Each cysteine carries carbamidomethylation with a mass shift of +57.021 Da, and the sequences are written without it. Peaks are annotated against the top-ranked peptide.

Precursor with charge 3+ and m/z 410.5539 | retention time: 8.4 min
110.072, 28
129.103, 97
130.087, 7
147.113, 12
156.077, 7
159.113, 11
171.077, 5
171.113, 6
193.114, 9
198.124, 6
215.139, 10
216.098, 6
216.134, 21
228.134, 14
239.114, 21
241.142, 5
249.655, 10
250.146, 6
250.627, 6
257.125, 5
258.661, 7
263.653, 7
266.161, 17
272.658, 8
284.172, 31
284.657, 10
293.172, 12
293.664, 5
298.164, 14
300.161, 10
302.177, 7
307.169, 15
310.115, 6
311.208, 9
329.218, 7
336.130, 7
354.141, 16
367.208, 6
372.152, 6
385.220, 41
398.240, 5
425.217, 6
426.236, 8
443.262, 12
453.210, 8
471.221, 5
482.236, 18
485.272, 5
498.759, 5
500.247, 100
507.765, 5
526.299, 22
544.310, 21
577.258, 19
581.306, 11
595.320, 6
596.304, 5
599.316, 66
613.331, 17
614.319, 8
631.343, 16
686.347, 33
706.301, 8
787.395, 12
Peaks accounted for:
147.11 y1
284.17 y2
385.22 y3
193.11 y3++
500.25 y4
250.63 y4++
599.32 y5
300.16 y5++
686.35 y6
787.40 y7
507.77 y9++
216.13 b2
329.22 b3
443.26 b4
544.31 b5
272.66 b5++
631.34 b6
129.10 y1-H2O
130.09 y1-NH3
266.16 y2-H2O
367.21 y3-H2O
482.24 y4-H2O
581.31 y5-H2O
498.76 y9-H2O++
198.12 b2-H2O
311.21 b3-H2O
426.24 b4-NH3
526.30 b5-H2O
263.65 b5-H2O++
613.33 b6-H2O
614.32 b6-NH3
307.17 b6-H2O++
216.10 int(NT)
228.13 int(LN)
239.11 int(TH)
336.13 int(DTH-H2O)
354.14 int(DTH)
453.21 int(VDTH)
110.07 Imm-H
First choice: SKLNTSVDTHK
Confidence in the match: confident
Precursor mass error: -1.1 ppm | Matched intensity: 80% | Bonds covered: 9 of 10 | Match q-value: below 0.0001 | Species: Homo sapiens | Order not shown by the fragments: S1-K2

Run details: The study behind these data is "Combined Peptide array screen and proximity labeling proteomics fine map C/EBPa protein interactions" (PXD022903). Organism(s): Homo sapiens. Conditions of this sample: strain: NB4; material: cells; extract: neutravidin pulldown of biotinylated proteins; method: BioID, label-free DDA, Q Exactive HF-X. Digest: trypsin. The data were collected using HCD fragmentation.